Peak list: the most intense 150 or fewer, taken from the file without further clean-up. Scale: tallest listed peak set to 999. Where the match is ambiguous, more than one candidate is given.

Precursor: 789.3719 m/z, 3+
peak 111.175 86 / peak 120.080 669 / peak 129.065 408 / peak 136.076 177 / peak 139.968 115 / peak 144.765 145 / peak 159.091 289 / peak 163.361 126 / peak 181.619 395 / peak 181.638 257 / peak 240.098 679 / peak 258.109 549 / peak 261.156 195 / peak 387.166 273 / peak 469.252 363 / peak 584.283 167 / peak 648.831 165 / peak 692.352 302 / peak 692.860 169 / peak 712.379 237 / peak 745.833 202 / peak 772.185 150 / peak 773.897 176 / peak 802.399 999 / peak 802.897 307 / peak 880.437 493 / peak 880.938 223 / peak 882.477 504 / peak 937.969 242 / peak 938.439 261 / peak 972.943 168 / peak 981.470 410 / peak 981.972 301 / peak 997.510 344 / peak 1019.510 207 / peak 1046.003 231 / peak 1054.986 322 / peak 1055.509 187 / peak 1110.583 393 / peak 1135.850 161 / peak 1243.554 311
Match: EQFSDGVGYSWIDGLKDHANK 99%
Chemical formula: C105H152N28O35 | Mass error: -1.5 ppm | Share of listed intensity explained: 76% | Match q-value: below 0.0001 | Order not fixed by the main ion series: E1-Q2, G6-V7, G14-L15, H18-A19, N20-K21
Explained peaks:
261.156 y2
469.252 y4
584.283 y5
712.379 y6
882.477 y8
997.510 y9
1110.583 y10
648.831 y11 2+
692.352 y12 2+
773.897 y13 2+
802.399 y14 2+
880.437 y16 2+
937.969 y17 2+
981.470 y18 2+
1054.986 y19 2+
258.109 b2
972.943 y18-NH3 2+
1046.003 y19-H2O 2+
240.098 b2-H2O
387.166 b3-H2O
120.080 imm F
136.076 imm Y
159.091 imm W
692.860 y12 2+ isotope
802.897 y14 2+ isotope
880.938 y16 2+ isotope
981.972 y18 2+ isotope

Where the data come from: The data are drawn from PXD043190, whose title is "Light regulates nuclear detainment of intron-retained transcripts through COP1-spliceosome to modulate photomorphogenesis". The biological source of the sample is Arabidopsis thaliana. For digestion, trypsin was used. How were the spectra acquired? On Orbitrap Fusion, using HCD.